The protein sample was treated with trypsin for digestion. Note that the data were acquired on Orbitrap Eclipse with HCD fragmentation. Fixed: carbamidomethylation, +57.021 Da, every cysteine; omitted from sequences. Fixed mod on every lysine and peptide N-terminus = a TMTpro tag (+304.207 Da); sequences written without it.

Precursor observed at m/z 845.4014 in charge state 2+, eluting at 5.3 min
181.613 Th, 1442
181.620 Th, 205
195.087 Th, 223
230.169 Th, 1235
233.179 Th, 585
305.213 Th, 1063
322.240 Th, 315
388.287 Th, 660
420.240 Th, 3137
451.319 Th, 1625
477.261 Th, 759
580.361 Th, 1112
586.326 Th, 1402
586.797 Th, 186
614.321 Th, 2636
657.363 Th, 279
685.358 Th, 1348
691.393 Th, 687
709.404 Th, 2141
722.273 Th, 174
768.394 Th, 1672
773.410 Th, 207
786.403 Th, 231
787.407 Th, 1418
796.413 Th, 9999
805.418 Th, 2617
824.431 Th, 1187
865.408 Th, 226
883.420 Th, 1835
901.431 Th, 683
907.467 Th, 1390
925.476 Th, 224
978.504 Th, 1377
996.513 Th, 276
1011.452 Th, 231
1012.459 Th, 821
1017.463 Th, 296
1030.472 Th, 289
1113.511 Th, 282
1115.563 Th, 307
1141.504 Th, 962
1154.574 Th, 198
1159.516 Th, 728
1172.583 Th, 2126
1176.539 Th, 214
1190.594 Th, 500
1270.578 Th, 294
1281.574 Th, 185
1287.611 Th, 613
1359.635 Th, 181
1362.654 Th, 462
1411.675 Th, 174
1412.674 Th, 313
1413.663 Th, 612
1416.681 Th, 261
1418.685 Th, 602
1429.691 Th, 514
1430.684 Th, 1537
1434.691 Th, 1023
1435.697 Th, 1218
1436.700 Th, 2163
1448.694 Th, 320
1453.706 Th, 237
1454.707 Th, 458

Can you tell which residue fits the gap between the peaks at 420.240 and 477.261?
The interval measures 57.021 and matches glycine (G), residue mass 57.021.

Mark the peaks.
451.319 y1 | 580.361 y2 | 709.404 y3 | 824.431 y4 | 420.240 b1 | 477.261 b2 | 614.321 b3 | 685.358 b4 | 691.393 y3-H2O | 907.467 y5-H3PO4 | 978.504 y6-H3PO4 | 1115.563 y7-H3PO4 | 1172.583 y8-H3PO4 | 586.797 y8-H3PO4^2 | 768.394 b5-H3PO4 | 883.420 b6-H3PO4 | 1012.459 b7-H3PO4 | 1141.504 b8-H3PO4 | 586.326 a3 | 657.363 a4 | 796.413 precursor-H3PO4^2 | 195.087 int(GH) | 305.213 whole tag

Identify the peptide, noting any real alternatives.
DGHAT[Phospho]DEEK
Chance of being right: 99%
Competing matches: -

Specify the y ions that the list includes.
y1, y2, y3 and y4.

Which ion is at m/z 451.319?
What appears at m/z 451.319 is y1, namely the last residue (K), charge 1+.

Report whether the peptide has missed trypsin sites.
None.